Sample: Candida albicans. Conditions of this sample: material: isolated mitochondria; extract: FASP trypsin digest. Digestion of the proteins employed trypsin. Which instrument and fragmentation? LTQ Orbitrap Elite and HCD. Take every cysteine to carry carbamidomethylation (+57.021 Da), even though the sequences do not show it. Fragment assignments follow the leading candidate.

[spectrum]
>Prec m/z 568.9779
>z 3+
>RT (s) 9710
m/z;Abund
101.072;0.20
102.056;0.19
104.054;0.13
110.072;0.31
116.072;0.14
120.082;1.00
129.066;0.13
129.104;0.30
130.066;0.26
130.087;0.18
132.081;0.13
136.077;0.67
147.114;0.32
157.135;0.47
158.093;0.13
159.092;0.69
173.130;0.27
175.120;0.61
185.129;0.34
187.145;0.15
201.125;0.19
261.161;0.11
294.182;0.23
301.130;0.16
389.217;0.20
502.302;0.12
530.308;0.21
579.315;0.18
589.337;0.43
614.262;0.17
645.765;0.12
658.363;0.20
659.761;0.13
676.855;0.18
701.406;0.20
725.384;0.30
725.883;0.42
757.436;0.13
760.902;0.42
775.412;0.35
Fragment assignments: -
Potential peptides: unassigned
Observed mass: 1703.912 Da